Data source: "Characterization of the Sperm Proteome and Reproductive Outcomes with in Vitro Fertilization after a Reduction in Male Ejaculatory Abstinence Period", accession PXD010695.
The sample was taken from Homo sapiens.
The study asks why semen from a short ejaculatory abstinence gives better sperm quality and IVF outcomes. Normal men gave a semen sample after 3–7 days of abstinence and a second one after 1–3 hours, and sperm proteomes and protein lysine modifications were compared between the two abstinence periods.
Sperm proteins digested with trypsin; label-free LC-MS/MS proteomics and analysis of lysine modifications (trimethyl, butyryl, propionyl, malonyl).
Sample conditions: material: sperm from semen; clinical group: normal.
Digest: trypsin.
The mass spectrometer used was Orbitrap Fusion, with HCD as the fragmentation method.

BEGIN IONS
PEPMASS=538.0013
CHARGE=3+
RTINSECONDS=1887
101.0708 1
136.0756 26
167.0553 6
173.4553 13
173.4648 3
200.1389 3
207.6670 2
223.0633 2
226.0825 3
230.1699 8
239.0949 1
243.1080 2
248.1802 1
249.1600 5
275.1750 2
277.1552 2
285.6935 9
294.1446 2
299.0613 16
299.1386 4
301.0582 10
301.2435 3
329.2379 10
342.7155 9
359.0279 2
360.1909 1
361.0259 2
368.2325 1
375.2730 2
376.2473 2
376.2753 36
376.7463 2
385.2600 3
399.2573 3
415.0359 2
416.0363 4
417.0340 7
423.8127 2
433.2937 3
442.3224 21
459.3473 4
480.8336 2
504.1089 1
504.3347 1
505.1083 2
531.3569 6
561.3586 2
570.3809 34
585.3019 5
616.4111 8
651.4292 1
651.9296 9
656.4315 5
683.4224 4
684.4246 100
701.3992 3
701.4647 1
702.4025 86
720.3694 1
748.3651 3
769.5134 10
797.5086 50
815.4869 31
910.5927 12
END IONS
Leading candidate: [+229.1629]-VIQNIIYYK[+229.1629]
Chance of being right: 0.99
Elemental formula: C72[13C]8H128N14[15N]2O18
Monoisotopic mass: 1610.9802 Da
Error: +1.2 ppm
Share of listed intensity explained: 71%
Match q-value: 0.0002
Protein match: Phosphorylase b kinase regulatory subunit beta (PHKB, Q93100)
Protein positions: 830-838
Organism: Homo sapiens
Residues whose order the peaks leave open: none
Ion assignments: 376.28 y1 | 702.40 y3 | 815.49 y4 | 329.24 b1 | 442.32 b2 | 570.38 b3 | 684.42 b4 | 797.51 b5 | 910.59 b6 | 301.24 a1 | 656.43 a4 | 769.51 a5 | 243.11 int(QN) | 249.16 int(IY-CO) | 277.16 int(IY) | 101.07 Imm-Q | 136.08 Imm-Y | 230.17 tag ion